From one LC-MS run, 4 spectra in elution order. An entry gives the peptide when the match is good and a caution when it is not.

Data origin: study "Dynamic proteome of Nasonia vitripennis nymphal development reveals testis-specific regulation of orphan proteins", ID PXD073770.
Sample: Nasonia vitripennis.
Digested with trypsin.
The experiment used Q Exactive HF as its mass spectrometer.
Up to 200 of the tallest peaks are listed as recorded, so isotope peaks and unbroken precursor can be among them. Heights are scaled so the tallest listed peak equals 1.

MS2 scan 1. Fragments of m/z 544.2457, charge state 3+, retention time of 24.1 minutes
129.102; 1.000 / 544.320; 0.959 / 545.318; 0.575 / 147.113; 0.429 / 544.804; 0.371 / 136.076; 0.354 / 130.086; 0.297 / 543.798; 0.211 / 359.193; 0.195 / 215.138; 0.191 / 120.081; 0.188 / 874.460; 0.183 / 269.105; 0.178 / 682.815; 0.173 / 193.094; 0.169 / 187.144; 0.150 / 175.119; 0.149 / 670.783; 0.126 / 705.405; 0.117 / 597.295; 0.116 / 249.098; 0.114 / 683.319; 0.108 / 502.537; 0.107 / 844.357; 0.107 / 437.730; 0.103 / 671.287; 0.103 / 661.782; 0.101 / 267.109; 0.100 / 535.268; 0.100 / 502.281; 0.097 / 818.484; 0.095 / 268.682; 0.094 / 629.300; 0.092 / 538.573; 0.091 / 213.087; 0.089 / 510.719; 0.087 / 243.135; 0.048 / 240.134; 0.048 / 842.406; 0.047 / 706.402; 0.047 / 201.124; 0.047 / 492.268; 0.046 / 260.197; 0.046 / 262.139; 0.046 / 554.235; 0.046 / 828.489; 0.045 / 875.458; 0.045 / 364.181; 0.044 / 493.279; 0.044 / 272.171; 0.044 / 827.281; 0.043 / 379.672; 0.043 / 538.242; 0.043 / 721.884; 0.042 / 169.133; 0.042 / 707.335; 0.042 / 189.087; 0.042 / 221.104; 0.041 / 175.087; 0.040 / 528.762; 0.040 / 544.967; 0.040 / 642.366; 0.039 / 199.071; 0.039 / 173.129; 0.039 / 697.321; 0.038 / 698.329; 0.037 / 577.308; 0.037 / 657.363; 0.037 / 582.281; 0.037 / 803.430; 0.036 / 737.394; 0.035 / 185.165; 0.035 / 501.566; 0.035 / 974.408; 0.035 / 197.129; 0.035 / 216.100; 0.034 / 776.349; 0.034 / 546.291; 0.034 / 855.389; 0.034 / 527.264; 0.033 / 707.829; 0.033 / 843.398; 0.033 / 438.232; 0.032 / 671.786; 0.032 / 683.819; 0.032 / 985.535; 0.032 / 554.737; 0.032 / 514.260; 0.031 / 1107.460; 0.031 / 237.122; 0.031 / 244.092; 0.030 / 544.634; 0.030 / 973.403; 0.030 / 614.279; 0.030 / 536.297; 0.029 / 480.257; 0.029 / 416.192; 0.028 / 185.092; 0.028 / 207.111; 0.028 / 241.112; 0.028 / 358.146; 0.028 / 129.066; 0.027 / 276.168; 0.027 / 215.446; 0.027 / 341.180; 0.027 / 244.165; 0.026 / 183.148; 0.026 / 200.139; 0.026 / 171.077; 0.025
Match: EHHRTDFDSFPDK (probable)
Calculated monoisotopic mass: 1629.7172 Da | Share of listed intensity explained: 31% | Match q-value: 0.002 | Source protein: Alpha-1,4 glucan phosphorylase (100117812, A0A7M7H8P1) | Protein positions: 321-333 | Organism: Nasonia vitripennis | Observed mass: 1629.715 Da
Fragment annotation:
ion	m/z
immonium F	120.081
y1-H2O	129.102
y1-NH3	130.086
y1	147.113
b2-H2O	249.098
y2	262.139
b2	267.109
y3-H2O	341.180
y3	359.193
b6-H2O++	379.672
b8-H2O++	510.719
parent-H2O+++	538.242
parent-NH3+++	538.573
b9-H2O++	554.235
b9-H2O++ isotope	554.737
y10++	614.279
y11++	682.815
y11++ isotope	683.319
y11++ 2nd isotope	683.819
b6	776.349
y7	855.389
b9-H2O	1107.460

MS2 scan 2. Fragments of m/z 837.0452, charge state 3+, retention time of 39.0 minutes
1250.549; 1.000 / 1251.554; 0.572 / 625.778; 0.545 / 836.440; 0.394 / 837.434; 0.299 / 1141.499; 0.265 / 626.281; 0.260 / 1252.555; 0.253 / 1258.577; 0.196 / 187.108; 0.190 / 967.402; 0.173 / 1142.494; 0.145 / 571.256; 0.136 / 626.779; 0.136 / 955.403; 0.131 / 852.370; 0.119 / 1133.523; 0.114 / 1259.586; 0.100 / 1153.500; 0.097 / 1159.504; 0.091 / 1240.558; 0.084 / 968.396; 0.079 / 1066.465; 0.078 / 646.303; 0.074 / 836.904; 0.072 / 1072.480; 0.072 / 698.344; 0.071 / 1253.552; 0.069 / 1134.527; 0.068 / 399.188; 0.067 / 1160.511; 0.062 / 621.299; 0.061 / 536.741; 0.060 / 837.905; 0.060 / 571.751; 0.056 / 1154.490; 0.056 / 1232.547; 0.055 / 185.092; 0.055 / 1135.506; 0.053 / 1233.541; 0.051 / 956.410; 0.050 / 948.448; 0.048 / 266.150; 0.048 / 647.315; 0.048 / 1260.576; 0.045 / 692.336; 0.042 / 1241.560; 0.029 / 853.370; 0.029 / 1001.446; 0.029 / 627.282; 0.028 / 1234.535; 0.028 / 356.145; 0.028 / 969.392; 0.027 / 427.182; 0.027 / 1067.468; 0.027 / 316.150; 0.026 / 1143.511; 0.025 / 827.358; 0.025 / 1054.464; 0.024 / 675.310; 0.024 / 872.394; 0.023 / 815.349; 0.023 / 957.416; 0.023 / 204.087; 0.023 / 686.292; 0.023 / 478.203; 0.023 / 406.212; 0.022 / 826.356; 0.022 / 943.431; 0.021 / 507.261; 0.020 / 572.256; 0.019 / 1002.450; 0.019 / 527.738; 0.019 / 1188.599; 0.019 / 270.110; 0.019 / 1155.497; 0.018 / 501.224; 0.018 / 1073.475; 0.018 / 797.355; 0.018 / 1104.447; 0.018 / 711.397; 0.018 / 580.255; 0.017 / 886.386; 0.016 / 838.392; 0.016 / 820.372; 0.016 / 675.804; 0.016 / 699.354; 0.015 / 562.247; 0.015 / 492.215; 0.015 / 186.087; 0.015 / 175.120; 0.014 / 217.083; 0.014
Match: unknown
Observed mass: 2508.114 Da
Several fragments fit a peptide of similar m/z: SVESKDPEEASVPSVDC[Carbamidomethyl]ANTC[Carbamidomethyl]VK [z=3] - b2 187.108, b3 316.150, y3 406.212, y4 507.261, y5 621.299, b6 646.303, y6 692.336, y7 852.370, b8 872.394, y8 967.402, b9 1001.446, y9 1066.465, b10 1072.480, y10 1153.500, b11 1159.504, y11 1250.549, b12 1258.577

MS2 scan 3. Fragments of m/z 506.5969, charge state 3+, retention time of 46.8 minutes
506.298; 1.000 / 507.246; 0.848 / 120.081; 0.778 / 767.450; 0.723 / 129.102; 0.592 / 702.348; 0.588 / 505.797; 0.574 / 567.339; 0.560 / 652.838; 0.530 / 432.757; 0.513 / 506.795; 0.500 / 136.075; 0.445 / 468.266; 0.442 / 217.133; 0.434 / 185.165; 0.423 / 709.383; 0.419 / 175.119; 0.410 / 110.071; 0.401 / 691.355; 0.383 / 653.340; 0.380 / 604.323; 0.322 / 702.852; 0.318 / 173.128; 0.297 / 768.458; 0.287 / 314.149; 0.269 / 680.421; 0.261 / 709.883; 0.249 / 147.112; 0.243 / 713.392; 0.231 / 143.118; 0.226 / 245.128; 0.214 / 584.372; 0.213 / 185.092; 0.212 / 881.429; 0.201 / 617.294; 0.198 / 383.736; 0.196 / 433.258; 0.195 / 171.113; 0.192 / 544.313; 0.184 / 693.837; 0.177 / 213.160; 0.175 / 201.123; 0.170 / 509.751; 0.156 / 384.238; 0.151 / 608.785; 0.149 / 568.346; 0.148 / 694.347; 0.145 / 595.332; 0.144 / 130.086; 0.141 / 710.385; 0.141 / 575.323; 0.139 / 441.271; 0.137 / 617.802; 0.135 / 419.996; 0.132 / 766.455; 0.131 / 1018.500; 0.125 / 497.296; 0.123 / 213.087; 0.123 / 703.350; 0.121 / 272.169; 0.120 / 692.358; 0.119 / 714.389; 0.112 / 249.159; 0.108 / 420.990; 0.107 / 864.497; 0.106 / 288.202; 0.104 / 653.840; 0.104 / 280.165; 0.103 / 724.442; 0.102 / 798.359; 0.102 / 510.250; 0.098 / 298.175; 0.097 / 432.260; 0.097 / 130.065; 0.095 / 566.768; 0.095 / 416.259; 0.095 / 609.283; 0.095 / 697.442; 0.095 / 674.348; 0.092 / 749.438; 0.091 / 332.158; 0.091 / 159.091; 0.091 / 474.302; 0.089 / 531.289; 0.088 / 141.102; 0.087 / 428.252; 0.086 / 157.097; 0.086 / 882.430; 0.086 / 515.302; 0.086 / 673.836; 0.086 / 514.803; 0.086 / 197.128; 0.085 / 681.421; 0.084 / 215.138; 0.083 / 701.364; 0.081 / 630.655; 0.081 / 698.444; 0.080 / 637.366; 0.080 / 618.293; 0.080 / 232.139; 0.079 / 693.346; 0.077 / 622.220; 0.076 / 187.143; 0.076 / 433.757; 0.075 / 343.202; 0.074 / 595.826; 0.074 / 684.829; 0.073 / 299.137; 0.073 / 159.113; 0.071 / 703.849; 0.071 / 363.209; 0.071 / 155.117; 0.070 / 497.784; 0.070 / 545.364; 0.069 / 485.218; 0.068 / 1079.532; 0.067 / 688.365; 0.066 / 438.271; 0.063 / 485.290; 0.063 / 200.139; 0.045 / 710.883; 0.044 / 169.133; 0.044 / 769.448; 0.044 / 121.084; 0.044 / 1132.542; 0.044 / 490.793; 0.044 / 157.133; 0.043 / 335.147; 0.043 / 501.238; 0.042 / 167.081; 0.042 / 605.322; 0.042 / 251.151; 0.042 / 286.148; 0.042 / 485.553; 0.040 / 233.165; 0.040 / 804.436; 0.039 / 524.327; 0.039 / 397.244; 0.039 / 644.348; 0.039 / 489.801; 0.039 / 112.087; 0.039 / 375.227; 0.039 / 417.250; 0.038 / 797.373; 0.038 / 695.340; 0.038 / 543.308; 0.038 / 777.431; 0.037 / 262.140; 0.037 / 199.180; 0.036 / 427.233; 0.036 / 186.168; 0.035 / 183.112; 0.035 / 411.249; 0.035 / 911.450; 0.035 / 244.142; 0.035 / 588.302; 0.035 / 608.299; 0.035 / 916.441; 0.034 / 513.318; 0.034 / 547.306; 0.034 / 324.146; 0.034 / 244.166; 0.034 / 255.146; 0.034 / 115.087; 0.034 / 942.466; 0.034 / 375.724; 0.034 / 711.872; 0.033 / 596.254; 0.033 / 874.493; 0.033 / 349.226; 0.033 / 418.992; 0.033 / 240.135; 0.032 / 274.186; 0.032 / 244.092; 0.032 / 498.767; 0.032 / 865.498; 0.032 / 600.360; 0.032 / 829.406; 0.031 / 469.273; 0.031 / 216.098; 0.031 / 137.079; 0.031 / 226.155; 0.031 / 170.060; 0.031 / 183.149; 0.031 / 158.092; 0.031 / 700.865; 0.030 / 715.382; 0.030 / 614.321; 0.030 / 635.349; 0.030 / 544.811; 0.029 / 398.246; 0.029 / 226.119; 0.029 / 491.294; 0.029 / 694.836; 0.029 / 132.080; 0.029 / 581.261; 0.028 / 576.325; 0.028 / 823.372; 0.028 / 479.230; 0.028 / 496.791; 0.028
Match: IGITNHDEYSLVR via the M+1 peak (probable)
Calculated monoisotopic mass: 1515.7682 Da | Share of listed intensity explained: 18% | Observed mass: 1516.769 Da (M+1 peak)
Fragment annotation:
ion	m/z
immonium H	110.071
immonium R-NH3	112.087
immonium Y	136.075
immonium Y isotope	137.079
a2	143.118
y1-NH3	158.092
b2	171.113
y1	175.119
y2	274.186
y4	474.302
y8-NH3++	501.238
y8++	509.751
y8++ isotope	510.250
y9++	566.768
y10-NH3++	608.785
y10-NH3++ isotope	609.283
y10++	617.294
y5	637.366
y11++	673.836
y12-H2O++	693.346
y12-NH3++	693.837
y12++	702.348
y12++ isotope	702.852
y12++ 2nd isotope	703.350
y12++ 3rd isotope	703.849
y7	881.429
y7 isotope	882.430
y8	1018.500
y9	1132.542
Likely co-fragmented peptide: VLDRTQISGMIQR [z=3] - b2 213.160, y3 416.259, y5 604.323, y6 691.355, b6 713.392, y7 804.436

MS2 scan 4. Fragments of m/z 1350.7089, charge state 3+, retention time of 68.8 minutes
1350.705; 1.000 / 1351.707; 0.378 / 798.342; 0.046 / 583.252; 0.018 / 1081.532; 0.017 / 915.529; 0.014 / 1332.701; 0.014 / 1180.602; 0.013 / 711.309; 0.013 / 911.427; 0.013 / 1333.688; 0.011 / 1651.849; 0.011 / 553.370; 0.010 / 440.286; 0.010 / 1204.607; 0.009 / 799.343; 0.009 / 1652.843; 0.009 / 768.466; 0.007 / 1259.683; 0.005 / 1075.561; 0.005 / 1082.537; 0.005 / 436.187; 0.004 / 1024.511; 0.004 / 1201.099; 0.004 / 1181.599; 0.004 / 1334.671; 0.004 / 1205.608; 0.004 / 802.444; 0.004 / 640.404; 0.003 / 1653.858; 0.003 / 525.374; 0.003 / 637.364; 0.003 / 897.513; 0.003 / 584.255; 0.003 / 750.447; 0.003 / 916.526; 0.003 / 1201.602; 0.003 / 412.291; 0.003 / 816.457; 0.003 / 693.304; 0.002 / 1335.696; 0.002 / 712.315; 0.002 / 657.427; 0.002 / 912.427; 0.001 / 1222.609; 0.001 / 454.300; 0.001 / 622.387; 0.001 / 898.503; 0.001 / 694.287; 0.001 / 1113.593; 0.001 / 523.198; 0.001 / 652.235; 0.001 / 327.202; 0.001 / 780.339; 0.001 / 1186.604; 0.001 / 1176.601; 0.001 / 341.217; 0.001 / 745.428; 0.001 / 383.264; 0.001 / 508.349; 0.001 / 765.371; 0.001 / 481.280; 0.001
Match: no peptide assigned
Observed mass: 4049.105 Da